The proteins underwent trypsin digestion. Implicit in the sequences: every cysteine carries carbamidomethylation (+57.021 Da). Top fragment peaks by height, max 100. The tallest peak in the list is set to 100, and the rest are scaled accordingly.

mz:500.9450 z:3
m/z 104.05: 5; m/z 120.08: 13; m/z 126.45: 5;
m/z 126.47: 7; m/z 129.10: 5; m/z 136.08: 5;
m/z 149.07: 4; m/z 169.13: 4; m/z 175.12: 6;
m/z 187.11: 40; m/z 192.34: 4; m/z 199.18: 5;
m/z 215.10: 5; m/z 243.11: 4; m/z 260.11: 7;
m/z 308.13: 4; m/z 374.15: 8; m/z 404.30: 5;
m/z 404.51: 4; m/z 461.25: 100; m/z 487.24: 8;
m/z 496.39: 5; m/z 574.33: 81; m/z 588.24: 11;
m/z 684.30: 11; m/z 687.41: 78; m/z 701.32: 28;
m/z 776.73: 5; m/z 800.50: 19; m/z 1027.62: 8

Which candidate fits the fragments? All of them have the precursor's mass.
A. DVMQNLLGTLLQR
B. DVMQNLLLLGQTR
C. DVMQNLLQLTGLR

B; DVMQNLLLLGQTR. The b and y ion matches total 7 for A, 9 for B and 7 for C.

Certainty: very high
Fragment ions: imm. M = 104.05 | y1 = 175.12 | a2 = 187.11 | b2 = 215.10 | int(QN) = 243.11 | int(MQ) = 260.11 | int(MQN) = 374.15 | y4 = 461.25 | y5 = 574.33 | b5 = 588.24 | b6-NH3 = 684.30 | y6 = 687.41 | b6 = 701.32 | y7 = 800.50 | y9 = 1027.62